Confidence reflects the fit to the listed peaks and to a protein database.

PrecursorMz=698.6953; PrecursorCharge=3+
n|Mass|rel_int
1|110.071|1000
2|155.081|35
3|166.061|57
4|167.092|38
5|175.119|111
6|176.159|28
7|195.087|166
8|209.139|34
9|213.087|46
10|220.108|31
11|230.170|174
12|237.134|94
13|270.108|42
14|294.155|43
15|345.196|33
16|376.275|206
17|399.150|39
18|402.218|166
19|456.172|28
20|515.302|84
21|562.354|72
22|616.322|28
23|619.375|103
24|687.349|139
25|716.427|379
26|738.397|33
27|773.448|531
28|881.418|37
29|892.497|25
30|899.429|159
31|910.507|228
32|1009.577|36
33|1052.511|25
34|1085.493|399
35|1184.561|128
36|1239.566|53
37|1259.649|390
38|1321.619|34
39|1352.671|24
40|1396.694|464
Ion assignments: {"y1 +K[+229.1629]": 376.275, "y2 +W": 562.354, "y3 +G": 619.375, "y4 +P": 716.427, "y5 +G": 773.448, "y6 +H": 910.507, "y7 +V": 1009.577, "b2 +[+229.1629]-GD": 402.218, "b3 +I": 515.302, "b5 +DG": 687.349, "b7 +PD": 899.429, "b9 +AD": 1085.493, "b10 +V": 1184.561, "b11 +H": 1321.619, "b7-H2O": 881.418, "int GP": 155.081, "int HG-CO": 167.092, "int HG": 195.087, "int VH-CO": 209.139, "int PD": 213.087, "int VH": 237.134, "int DGP": 270.108, "int VHG": 294.155, "int PDAD": 399.150, "imm. H": 110.071, "tag ion": 230.170}
Suggested sequence: [+229.1629]-GDIDGPDADVHGPGWK[+229.1629]
Chance of being right: 99%
Other contenders: none close
Theoretical neutral mass: 2093.0584 Da
Explained intensity: 77%
Cleavages seen: 11 of 15
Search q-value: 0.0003
Source protein: Neuroblast differentiation-associated protein AHNAK-like (NEMVEDRAFT_v1g192832, A7SRT1)
Taxon: Nematostella vectensis
Order not fixed by the main ion series: G1-D2, D4-G5, P6-D7, A8-D9

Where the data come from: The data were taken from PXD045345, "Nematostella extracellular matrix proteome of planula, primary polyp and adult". The analysed material came from Nematostella vectensis. Conditions of this sample: material: decellularized mesoglea (extracellular matrix). The proteins had been digested by trypsin. Spectra were acquired on Q Exactive.